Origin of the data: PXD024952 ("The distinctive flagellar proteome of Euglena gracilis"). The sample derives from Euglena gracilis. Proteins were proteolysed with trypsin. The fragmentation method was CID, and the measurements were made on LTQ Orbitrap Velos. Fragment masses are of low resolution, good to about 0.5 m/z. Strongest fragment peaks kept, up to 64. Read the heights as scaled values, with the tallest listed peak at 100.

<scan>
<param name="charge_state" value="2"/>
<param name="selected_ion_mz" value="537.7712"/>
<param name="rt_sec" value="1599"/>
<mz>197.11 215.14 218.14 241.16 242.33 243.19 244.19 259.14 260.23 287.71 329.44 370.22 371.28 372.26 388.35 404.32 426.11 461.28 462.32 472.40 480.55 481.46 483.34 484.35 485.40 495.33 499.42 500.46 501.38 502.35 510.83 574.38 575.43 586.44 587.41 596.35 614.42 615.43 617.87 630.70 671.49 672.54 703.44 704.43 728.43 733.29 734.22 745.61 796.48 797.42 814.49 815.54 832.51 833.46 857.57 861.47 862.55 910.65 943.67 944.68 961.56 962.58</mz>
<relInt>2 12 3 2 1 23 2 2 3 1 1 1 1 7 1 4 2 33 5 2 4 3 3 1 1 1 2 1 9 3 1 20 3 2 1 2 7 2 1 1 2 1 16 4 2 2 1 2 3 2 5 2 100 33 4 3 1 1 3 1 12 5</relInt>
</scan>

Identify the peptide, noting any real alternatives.
1. IEEELGGEAK 0.99

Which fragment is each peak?
832.51 = y8, 833.46 = y8 M+1, 461.28 = y5, 243.19 = b2, 574.38 = y6, 703.44 = y7, 961.56 = y9, 215.14 = a2, 501.38 = b4, 614.42 = b5, 372.26 = b3, 462.32 = y5 M+1, 814.49 = y8-H2O, 962.58 = y9 M+1, 704.43 = y7 M+1, 404.32 = y4, 857.57 = b8, 575.43 = y6 M+1, 218.14 = y2, 483.34 = b4-H2O, 502.35 = b4 M+1, 586.44 = a5, 596.35 = b5-H2O, 615.43 = b5 M+1, 728.43 = b7

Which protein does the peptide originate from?
phosphopyruvate hydratase (eno02, Q9LEK7), residues 414 to 423.

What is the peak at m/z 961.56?
m/z 961.56 corresponds to y9, i.e. the last 9 residues (EEELGGEAK), charge 1+.

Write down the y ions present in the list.
y2, y4, y5, y6, y7, y8 and y9.